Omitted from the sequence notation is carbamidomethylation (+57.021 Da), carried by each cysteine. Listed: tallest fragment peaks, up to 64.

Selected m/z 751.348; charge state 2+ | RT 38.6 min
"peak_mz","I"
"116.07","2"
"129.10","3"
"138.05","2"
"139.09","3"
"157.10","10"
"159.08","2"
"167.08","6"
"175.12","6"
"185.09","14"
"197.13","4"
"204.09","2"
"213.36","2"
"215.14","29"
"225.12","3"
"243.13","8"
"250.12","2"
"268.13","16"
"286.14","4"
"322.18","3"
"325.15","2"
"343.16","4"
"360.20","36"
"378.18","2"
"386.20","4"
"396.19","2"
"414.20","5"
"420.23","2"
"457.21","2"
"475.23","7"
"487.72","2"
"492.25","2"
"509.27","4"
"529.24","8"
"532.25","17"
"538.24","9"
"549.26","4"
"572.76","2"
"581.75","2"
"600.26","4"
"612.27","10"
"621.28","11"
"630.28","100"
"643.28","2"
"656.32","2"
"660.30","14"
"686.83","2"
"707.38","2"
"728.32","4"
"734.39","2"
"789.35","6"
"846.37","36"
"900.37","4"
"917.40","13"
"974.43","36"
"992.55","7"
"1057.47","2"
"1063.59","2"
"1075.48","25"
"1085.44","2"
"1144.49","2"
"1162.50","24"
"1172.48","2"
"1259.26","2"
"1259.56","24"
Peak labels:
y13²⁺	630.28
y10	974.43
y8	846.37
y3	360.20
a2	215.14
y11	1075.48
y13	1259.56
y12	1162.50
y5	532.25
internal PST-H2O	268.13
internal PS	185.09
y6	660.30
y9	917.40
y13-H2O²⁺	621.28
internal PS-CO	157.10
y11²⁺	538.24
y11-H2O²⁺	529.24
b2	243.13
y4	475.23
y1	175.12
internal PS-H2O	167.08
y7	789.35
internal PSTGA	414.20
y9-NH3	900.37
internal PST	286.14
internal PSTG	343.16
b2-H2O	225.12
b3-H2O	322.18
y6-NH3	643.28
y12-H2O	1144.49
y12-H2O²⁺	572.76
y12²⁺	581.75
b7	656.32
y11-H2O	1057.47
y14²⁺	686.83
internal TG	159.08
y4-H2O	457.21
y10²⁺	487.72
Peptide candidates:
  ELPSTGAGEQGDGQR (0.99)
Calculated monoisotopic mass: 1500.6805 Da
Share of listed intensity explained: 87%
Organism: Mus musculus
Neutral mass: 1500.681 Da
Order not shown by the fragments: G13-Q14

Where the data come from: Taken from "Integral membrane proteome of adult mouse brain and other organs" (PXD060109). Derived from Mus musculus. The sample: genotype: wild type; material: kidney; extract: integral membrane fraction (carbonate-extracted); time: adult. The sample was digested using trypsin.